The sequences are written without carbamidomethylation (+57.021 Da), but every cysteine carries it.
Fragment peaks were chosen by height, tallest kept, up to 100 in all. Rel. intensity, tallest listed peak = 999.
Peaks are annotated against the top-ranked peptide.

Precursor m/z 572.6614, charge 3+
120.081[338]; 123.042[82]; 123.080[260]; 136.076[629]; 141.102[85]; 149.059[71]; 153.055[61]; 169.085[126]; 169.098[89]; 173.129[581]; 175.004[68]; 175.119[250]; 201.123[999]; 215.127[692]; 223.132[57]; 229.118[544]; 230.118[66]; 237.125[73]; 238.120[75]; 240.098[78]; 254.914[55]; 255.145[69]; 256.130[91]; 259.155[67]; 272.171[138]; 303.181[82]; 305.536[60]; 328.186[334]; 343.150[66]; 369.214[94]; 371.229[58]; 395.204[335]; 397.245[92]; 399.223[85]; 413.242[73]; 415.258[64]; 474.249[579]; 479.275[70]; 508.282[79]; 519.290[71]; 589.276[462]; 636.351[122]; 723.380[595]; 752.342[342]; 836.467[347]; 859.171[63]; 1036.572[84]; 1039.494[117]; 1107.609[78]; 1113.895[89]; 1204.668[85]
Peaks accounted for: {"Y immonium": 136.076, "int(PA-CO)": 141.102, "int(PA)": 169.098, "y1": 175.119, "a2": 201.123, "b2": 229.118, "int(PAS-H2O)": 238.120, "int(PAS)": 256.130, "b3": 328.186, "int(LPAS)": 369.214, "a4": 371.229, "y3": 395.204, "b4": 399.223, "y4": 508.282, "y5": 636.351, "y6": 723.380, "y7": 836.467, "y9": 1036.572, "y10": 1107.609, "y11": 1204.668}
Candidate: DLVALPASLISQIGYR
Match confidence: confident
Not ruled out: none close
Mods: none; Chemical formula: C78H130N20O23; Matched intensity: 50%; Bonds covered: 12 of 15; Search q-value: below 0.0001; Protein's organism: Mus musculus; Measured neutral mass: 1714.962 Da

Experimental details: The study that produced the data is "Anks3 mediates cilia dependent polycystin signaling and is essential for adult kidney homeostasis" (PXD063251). Sample origin: Mus musculus. Conditions of this sample: strain: Pkd1 flox/flox; Pax8rtTA; TetOCre; material: primary kidney cell culture; extract: anti-Anks3 immunoprecipitate, 75 kDa gel band. For digestion, trypsin was used. Instrument | Q Exactive Plus.